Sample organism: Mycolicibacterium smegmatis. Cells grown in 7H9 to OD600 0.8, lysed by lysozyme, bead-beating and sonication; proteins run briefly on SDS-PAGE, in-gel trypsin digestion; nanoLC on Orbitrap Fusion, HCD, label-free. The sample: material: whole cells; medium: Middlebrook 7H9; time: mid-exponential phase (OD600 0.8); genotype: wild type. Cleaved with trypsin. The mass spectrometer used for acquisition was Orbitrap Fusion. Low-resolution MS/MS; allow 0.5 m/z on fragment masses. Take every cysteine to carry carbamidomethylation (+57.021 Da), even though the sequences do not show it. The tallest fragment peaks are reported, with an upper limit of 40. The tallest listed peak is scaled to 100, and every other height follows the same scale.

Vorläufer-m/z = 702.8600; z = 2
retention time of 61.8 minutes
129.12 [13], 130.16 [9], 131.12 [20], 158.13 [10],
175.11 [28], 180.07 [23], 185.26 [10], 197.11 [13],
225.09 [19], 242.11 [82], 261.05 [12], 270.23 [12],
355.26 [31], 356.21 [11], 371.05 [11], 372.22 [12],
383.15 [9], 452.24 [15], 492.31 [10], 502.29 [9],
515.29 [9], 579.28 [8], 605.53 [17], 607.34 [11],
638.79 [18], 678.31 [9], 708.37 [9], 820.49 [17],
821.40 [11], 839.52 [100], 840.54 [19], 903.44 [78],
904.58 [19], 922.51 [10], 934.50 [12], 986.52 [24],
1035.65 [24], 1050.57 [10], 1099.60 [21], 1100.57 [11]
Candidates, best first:
  IQIM(ox)PQVWAM(ox)R | 0.99
Chemical formula: C62H101N17O16S2
Explained intensity: 41%
Protein match: Isocitrate dehydrogenase [NADP] (MSMEG_1654, A0QSZ3)
Protein positions: 519-529
Taxon: Mycolicibacterium smegmatis
Observed mass: 1403.705 Da
Explained peaks: y1-NH3+ 158.13 | y1+ 175.11 | b2-NH3+ 225.09 | b2+ 242.11 | b3+ 355.26 | b3+ M+1 356.21 | y7++ 452.24 | b4+ 502.29 | y4+ 579.28 | y5+ 678.31 | y7+ 903.44 | y7+ M+1 904.58 | y8+ 1050.57